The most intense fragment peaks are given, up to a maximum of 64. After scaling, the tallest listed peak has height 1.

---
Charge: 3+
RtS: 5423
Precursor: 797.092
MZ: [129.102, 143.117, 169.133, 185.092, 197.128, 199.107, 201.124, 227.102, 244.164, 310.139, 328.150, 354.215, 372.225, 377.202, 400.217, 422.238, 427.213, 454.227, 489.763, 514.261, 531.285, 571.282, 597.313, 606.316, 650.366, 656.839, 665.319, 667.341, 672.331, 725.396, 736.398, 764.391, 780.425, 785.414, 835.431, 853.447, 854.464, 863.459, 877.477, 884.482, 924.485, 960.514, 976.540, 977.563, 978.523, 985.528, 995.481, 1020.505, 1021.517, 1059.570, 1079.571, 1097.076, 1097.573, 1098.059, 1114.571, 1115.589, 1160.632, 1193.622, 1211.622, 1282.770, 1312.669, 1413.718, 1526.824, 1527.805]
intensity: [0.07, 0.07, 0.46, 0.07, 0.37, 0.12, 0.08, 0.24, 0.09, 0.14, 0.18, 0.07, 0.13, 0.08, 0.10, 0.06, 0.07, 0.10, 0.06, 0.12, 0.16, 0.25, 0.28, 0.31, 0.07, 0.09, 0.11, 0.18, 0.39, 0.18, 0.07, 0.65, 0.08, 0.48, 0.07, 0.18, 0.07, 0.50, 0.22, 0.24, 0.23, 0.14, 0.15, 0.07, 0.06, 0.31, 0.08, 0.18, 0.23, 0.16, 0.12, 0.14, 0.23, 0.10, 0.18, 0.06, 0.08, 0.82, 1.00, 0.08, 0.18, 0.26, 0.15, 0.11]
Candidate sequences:
* VPPGGLENVLTTPETVLTGHTEK [0.99]
Modifications: none
Chemical formula: C105H173N27O36
Calculated mass: 2388.2537 Da
Intensity explained: 70%
Backbone bonds with an ion: 14 of 22
Neutral mass: 2388.254 Da
Order not shown by the fragments: V1-P2, P3-N8, T21-K23
Ion assignments:
- y3, 377.202
- y4, 514.261
- y5, 571.282
- y6, 672.331
- y7, 785.414
- y8, 884.482
- y9, 985.528
- y10, 1114.571
- y11, 1211.622
- y11 2+, 606.316
- y12, 1312.669
- y12 2+, 656.839
- y13, 1413.718
- y21 2+, 1097.076
- b2, 197.128
- b8, 764.391
- b9, 863.459
- b10, 976.540
- y1-H2O, 129.102
- y11-H2O, 1193.622
- y11-H2O 2+, 597.313
- b12-H2O, 1160.632
- a2, 169.133
- a8, 736.398
- internal TP, 199.107
- internal TV, 201.124
- internal PE, 227.102
- internal TPE-H2O, 310.139
- internal TPE, 328.150
- internal PPGGL, 422.238
- internal PGGLE, 454.227
- y21 2+ M+1, 1097.573

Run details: Proteins were subjected to digestion with trypsin. The instrument used was LTQ Orbitrap Velos.